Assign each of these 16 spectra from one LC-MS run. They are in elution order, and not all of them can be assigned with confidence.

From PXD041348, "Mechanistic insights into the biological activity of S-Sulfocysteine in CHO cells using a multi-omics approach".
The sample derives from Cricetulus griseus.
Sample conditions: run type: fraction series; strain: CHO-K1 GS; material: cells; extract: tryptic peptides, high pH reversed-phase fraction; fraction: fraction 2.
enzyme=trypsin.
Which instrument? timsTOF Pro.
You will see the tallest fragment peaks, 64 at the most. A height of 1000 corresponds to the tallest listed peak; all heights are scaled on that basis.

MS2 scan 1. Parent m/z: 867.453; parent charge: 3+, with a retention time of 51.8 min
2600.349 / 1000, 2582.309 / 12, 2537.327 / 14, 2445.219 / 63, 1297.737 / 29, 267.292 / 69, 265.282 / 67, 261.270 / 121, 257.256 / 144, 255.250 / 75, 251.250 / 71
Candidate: (tmtpro)-GSSGGSGAK(tmtpro)PSDTASEATRPAT - tentative
Annotation:
b9	1297.737
prec	2600.349

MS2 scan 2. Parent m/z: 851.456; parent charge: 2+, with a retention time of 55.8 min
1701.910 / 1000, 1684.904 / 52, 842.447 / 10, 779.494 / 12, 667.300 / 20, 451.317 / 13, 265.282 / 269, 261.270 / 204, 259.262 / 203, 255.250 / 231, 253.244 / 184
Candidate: (tmtpro)-C(cam)SDQQSQLK(tmtpro) - fair
Annotation:
y1	451.317
b3	667.300
y4	779.494
prec-H2O++	842.447
prec	1701.910

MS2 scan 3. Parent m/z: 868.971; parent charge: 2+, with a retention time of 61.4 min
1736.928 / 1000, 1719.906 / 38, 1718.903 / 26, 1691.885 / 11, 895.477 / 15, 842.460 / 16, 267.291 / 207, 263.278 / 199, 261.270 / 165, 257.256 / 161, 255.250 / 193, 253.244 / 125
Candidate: (tmtpro)-TSYSVSNNEK(tmtpro) - tentative
Annotation:
b5	842.460
y5	895.477
prec	1736.928

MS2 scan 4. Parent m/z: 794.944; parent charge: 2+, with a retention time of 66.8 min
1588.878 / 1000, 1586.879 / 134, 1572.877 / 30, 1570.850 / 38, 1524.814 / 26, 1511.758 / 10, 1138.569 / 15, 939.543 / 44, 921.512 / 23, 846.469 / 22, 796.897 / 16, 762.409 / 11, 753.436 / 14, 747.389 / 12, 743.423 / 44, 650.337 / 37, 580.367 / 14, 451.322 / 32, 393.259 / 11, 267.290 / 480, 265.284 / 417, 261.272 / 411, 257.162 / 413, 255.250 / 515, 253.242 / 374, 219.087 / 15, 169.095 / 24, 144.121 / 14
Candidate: (tmtpro)-SSGNPVYEK(tmtpro) - fair
Annotation:
y1	451.322
y2	580.367
b4	650.337
y3	743.423
b5	747.389
b6	846.469
y5	939.543
b8	1138.569
prec	1588.878

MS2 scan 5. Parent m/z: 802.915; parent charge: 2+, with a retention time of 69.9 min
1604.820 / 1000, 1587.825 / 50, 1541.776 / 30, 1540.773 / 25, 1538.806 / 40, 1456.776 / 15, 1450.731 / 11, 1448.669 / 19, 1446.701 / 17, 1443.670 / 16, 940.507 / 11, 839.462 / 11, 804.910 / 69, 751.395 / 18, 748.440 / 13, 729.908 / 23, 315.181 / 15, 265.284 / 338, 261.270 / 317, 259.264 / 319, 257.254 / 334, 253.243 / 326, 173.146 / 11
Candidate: (tmtpro)-DNMTC(cam)VK(tmtpro)E - good
Monoisotopic mass: 1603.8195 Da | Matched intensity: 34%
Annotation:
y4	839.462
y5	940.507
prec	1604.820

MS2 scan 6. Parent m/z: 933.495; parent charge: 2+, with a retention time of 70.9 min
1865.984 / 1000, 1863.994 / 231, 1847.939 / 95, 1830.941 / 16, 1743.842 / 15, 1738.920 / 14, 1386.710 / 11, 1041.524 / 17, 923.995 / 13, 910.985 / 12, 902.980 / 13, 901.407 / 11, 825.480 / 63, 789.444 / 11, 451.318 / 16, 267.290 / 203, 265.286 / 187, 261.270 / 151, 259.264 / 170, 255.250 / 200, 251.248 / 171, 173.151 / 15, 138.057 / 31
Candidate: (tmtpro)-DTQTYQPYNK(tmtpro) - tentative
Annotation:
y1	451.318
y4	825.480
b6	1041.524
prec	1865.984

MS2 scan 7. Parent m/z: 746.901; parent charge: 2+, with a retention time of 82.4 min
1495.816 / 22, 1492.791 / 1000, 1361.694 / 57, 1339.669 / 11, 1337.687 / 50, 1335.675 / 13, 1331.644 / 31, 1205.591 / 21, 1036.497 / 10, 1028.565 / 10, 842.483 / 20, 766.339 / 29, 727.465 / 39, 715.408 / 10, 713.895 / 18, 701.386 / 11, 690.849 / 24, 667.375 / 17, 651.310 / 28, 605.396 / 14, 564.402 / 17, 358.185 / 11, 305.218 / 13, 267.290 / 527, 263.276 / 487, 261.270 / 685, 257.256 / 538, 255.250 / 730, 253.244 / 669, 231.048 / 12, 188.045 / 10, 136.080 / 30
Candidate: (tmtpro)-C(cam)GEDYK(tmtpro)L - fair
Annotation:
y2	564.402
b3	651.310
y3	727.465
b4	766.339
y4	842.483
y6	1028.565
b6	1361.694
prec	1492.791

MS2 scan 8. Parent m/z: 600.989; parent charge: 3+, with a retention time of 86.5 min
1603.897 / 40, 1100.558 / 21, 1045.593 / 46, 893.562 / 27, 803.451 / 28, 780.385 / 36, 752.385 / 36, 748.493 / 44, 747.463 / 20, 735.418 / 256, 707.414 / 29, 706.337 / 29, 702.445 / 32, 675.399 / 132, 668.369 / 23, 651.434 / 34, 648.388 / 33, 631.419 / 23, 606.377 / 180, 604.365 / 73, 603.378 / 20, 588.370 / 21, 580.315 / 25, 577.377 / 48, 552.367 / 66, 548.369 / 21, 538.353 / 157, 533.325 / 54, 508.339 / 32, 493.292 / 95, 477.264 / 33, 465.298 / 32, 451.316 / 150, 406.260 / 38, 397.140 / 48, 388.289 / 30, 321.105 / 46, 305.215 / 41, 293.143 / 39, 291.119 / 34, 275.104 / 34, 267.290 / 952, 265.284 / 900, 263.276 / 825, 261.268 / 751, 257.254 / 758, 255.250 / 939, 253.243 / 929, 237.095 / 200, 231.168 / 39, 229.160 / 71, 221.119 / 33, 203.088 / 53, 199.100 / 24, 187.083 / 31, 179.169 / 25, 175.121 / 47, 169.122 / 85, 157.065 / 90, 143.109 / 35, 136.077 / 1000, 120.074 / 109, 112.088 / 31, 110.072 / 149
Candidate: (tmtpro)-TSLEYSDYSK(tmtpro) - good
Monoisotopic mass: 1799.9438 Da | Matched intensity: 19% | Source protein: Translation initiation factor eIF2B subunit alpha (Eif2b1, A0A8C2MXF7)
Annotation:
Imm-Y	136.077
cleaved tag	305.215
b1	406.260
y1	451.316
a2	465.298
b2	493.292
y2	538.353
b3-H2O	588.370
b3	606.377
b4	735.418

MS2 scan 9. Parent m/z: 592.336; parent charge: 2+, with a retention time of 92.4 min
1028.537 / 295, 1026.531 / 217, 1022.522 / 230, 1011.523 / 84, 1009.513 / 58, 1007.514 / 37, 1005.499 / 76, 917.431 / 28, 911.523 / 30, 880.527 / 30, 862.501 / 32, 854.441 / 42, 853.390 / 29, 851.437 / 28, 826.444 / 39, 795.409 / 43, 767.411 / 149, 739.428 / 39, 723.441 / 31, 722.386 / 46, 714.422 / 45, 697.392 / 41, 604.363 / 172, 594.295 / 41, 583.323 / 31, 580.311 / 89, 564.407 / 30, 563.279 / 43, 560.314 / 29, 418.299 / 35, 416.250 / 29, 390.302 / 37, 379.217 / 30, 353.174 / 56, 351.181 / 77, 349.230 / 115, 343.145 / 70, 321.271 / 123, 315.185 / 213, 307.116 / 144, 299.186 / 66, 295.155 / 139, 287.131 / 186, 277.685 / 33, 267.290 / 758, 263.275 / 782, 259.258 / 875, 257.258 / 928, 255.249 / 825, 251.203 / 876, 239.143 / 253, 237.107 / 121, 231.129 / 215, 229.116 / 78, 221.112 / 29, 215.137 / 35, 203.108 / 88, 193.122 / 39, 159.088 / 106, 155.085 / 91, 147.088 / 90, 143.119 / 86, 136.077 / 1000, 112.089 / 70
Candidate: (tmtpro)-LGEYLER - tentative
Annotation:
Imm-Y	136.077
y2-NH3	287.131
a1	390.302
b1	418.299
y4-NH3	563.279
y4	580.311
prec-H2O++	583.323
b3	604.363
b5-H2O	862.501

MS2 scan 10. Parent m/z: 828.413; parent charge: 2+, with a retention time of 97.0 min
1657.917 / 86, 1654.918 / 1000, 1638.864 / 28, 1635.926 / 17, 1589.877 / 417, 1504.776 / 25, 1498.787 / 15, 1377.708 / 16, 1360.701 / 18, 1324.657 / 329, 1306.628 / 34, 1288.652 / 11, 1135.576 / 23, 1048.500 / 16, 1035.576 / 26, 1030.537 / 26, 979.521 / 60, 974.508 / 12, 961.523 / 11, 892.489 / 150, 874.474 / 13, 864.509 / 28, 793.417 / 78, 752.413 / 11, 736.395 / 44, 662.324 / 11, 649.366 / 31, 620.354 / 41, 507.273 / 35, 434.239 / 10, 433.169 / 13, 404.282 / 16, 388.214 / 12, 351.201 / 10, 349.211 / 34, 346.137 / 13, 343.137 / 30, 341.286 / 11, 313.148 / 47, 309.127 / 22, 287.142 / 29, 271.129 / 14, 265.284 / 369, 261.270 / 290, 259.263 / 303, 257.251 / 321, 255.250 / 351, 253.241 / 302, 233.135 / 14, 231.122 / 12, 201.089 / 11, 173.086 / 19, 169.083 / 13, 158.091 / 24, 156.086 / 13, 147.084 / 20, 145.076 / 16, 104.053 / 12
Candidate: (tmtpro)-VNMSGVSSSNGVVD - firm
Monoisotopic mass: 1654.8157 Da | Matched intensity: 16%
Annotation:
Imm-M	104.053
b1	404.282
b3	649.366
b4	736.395
b5	793.417
b6-H2O	874.474
b6	892.489
b7	979.521
b9-H2O	1135.576
b11-H2O	1306.628
b11	1324.657
b13-H2O	1504.776

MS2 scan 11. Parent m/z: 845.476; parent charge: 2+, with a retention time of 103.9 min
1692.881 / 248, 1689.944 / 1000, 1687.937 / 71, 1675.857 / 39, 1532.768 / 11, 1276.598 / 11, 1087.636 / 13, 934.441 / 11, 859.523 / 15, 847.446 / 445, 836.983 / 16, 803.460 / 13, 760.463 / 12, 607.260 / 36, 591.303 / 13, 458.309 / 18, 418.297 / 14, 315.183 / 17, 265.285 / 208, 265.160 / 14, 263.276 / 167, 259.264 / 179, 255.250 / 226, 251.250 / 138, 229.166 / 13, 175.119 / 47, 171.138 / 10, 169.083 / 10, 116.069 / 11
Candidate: (tmtpro)-NGDIVVGASDGIIR - good
Monoisotopic mass: 1688.9382 Da | Matched intensity: 36% | Source protein: Phospholipase A-2-activating protein (Plaa, G3HH63)
Annotation:
y1	175.119
y4	458.309
b3	591.303
b5	803.460
prec	1689.944

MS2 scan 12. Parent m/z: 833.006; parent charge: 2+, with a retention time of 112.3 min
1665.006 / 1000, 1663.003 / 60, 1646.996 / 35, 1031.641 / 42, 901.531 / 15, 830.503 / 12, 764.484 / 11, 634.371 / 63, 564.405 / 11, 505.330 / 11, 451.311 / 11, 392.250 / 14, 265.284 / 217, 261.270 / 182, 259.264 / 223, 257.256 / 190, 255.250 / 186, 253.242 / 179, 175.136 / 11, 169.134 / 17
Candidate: (tmtpro)-SLEPVAAELK(tmtpro) - good
Monoisotopic mass: 1664.0006 Da | Matched intensity: 47%
Annotation:
b1	392.250
b2	505.330
y2	564.405
b3	634.371
y4	764.484
b5	830.503
b6	901.531
y7	1031.641
prec	1665.006

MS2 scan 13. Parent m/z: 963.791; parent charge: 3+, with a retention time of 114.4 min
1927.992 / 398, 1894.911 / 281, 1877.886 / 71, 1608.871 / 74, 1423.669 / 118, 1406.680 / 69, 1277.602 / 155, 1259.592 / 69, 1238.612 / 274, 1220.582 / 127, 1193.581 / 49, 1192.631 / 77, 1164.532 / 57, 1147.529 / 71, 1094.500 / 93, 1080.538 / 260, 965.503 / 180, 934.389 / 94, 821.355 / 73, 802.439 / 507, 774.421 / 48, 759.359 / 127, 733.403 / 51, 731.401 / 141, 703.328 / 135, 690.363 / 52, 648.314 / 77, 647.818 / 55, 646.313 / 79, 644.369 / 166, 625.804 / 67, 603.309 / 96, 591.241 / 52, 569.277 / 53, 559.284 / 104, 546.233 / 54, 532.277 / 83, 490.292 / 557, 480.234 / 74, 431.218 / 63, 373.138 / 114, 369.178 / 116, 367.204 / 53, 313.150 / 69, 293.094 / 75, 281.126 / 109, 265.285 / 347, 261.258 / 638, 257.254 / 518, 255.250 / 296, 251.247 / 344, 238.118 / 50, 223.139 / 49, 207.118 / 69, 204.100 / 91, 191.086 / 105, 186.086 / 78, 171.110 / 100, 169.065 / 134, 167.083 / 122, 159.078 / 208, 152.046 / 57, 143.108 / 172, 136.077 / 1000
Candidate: (tmtpro)-GQPGSAYDGTGQPSAAYLSMSQGAVAN - good
Monoisotopic mass: 2888.3571 Da | Matched intensity: 46%
Annotation:
Imm-Y	136.077
int. SA	159.078
y2-H2O	186.086
y2	204.100
int. QPS	313.150
y5	431.218
b2	490.292
y6	559.284
int. PGSAYD	591.241
b4	644.369
y7	646.313
b5	731.401
y8-H2O	759.359
b6	802.439
b7	965.503
b8	1080.538
y12-H2O	1193.581
b10-H2O	1220.582
b10	1238.612
b11-H2O	1277.602
b12	1423.669
b17-H2O	1894.911

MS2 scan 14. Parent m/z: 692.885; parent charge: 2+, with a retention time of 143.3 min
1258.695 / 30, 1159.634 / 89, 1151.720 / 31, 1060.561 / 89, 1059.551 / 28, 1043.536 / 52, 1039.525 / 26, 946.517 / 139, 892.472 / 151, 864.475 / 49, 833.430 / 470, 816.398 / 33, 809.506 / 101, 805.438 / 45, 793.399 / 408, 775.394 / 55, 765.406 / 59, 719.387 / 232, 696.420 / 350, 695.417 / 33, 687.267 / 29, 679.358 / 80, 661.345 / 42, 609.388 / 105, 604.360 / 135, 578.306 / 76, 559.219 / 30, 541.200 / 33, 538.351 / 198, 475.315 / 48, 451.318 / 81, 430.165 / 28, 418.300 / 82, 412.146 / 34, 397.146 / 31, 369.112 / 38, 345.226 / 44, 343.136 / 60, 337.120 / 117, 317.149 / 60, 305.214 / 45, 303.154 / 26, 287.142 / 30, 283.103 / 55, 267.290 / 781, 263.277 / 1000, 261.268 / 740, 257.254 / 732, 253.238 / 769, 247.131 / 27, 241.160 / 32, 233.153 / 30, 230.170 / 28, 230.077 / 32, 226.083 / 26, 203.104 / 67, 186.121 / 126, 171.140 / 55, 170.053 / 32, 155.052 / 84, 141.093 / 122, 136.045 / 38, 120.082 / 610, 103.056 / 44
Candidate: (tmtpro)-GTDTNVFITI - fair
Annotation:
Imm-F	120.082
y2	233.153
cleaved tag	305.214
b3	578.306
b4-H2O	661.345
b4	679.358
a5	765.406
b5-H2O	775.394
b5	793.399
a6	864.475
b6	892.472
b7	1039.525

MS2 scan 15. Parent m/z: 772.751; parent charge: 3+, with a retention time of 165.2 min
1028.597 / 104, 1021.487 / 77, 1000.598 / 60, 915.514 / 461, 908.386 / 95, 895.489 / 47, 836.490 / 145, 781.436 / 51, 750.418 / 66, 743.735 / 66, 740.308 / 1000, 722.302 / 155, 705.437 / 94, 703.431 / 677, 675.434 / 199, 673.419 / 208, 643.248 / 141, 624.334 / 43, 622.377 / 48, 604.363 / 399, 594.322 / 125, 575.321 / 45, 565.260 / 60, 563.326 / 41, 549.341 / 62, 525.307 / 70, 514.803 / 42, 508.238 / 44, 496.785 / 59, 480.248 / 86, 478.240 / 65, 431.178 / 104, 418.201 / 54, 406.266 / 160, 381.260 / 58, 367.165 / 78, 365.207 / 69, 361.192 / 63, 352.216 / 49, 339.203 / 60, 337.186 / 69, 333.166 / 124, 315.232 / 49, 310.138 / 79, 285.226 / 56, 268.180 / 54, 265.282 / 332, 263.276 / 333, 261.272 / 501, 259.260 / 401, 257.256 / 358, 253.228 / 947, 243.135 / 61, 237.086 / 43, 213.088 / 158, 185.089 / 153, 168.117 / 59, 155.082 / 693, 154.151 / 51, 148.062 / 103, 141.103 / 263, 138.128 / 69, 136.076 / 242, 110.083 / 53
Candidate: (tmtpro)-TPTVPDLPGLLPAPPDGPEE - firm
Monoisotopic mass: 2315.2221 Da | Matched intensity: 35%
Annotation:
y1	148.062
int. PPD	310.138
int. PPDG	367.165
b1	406.266
y4	431.178
int. PDLPG	480.248
int. PGLLPA	549.341
b3	604.363
a4	675.434
b4	703.431
y7-H2O	722.302
y7	740.308
b6	915.514
a7	1000.598
y10	1021.487
b7	1028.597

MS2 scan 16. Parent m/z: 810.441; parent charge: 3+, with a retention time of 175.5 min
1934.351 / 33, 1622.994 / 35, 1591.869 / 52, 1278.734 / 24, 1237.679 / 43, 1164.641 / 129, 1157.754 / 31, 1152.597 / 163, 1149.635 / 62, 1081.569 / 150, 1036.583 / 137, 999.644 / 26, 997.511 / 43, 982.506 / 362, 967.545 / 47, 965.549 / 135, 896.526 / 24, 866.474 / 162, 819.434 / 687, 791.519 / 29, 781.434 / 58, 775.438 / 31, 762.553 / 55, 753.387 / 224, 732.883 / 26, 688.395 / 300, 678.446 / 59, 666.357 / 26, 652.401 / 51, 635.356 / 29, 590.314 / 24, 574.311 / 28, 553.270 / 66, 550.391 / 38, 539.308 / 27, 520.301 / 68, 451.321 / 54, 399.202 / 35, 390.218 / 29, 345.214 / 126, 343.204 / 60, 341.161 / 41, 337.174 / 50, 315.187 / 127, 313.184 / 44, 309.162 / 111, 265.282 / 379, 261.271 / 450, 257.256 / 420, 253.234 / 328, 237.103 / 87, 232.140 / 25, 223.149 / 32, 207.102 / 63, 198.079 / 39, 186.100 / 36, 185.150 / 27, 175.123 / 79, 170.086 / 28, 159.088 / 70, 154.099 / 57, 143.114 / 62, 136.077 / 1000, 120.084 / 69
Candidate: (tmtpro)-NTPAMYVAIQAVLSLYASGR - firm
Monoisotopic mass: 2428.3109 Da | Matched intensity: 50%
Annotation:
Imm-Y	136.077
y2	232.140
b2	520.301
y5	553.270
y11-NH3++	574.311
y6	666.357
b4	688.395
y7	753.387
b5	819.434
y8	866.474
y9	965.549
b6	982.506
y19-NH3++	997.511
y10	1036.583
b7	1081.569
b8	1152.597
y11	1164.641